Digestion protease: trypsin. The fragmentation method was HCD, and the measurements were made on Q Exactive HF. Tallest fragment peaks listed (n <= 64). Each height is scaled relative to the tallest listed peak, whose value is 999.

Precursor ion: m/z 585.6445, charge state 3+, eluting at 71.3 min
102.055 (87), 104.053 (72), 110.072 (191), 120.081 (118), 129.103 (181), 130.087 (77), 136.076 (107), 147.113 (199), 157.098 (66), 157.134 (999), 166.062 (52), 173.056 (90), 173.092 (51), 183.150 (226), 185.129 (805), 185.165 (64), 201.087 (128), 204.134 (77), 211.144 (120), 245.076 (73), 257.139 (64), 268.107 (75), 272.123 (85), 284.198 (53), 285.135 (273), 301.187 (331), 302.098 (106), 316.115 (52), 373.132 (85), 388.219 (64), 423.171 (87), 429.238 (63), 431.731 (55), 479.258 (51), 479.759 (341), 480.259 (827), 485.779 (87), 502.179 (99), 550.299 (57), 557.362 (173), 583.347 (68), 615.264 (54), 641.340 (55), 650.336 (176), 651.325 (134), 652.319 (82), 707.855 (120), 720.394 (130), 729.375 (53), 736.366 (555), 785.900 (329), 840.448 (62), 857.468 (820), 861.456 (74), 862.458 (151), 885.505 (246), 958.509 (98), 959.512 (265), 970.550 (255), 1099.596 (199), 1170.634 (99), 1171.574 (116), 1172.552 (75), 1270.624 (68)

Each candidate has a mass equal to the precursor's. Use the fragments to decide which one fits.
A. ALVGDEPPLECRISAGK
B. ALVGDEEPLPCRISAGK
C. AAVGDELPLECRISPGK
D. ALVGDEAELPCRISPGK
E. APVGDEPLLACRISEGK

Candidate D. The number of matched b and y ions is 9 for A, 9 for B, 6 for C, 17 for D and 2 for E.

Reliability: 99%
Identified fragments: y_1 (147.113), y_2 (204.134), y_3 (301.187), y_4 (388.219), y_8 (857.468), y_8++ (429.238), y_9 (970.550), y_9++ (485.779), y_10 (1099.596), y_10++ (550.299), y_11 (1170.634), y_12++ (650.336), y_13++ (707.855), y_14++ (736.366), y_15++ (785.900), b_2 (185.129), b_3 (284.198), y_1-H2O (129.103), y_1-NH3 (130.087), y_8-NH3 (840.448), y_12-H2O++ (641.340), a_2 (157.134), internal VG (157.098), internal GD (173.056), internal EA-CO (173.092), internal LP-CO (183.150), internal EA (201.087), internal LP (211.144), internal DE (245.076), internal VGD (272.123), internal GDE (302.098), internal DEA (316.115), imm E (102.055)